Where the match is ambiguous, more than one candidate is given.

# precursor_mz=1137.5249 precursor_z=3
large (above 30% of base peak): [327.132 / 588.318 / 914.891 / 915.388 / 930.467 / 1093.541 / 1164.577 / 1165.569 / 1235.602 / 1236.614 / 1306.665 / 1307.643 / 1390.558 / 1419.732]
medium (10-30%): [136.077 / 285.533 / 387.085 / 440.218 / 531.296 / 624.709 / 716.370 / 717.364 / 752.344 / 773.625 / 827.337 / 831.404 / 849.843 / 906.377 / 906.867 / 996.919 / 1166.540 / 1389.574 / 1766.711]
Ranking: {"SAAANAEHNYDMNPDNLYIAAAYVDQGPTWK": "fairly high"}
Modified residues: none
Chemical formula: C150H216N40O50S
Precursor mass error: +6.4 ppm
Matched intensity: 70%
Backbone bonds with an ion: 13 of 30
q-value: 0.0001
From protein: Large ribosomal subunit protein uL22 (rplV, A0A1M6G8B6)
Position in protein: 53-83
Precursor neutral mass: 3409.553 Da
Order not shown by the fragments: S1-H8, N9-N13, P14-L17, P28-K31
Fragment annotation:
y4 531.296
y5 588.318
y6 716.370
y7 831.404
y8 930.467
y9 1093.541
y10 1164.577
y11 1235.602
y12 1306.665
y13 1419.732
b8 752.344
b13 1389.574
b17(2+) 914.891
b16-NH3(2+) 849.843
b17-NH3(2+) 906.377
internal NPD 327.132
internal PDNL 440.218
immonium Y 136.077
b17(2+)+i 915.388
y11+i 1236.614

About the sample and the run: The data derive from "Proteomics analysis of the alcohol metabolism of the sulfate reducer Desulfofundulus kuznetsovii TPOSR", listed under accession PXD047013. The sample under study is from Desulfofundulus sp. TPOSR. Conditions of this sample: strain: TPOSR (DSM 110707); genome: GCF_011393055.1; material: cells; treatment: lactate (20 mM) as electron donor; time: mid-exponential phase. Digested with trypsin. Instrument and fragmentation method: Orbitrap Exploris 480, HCD.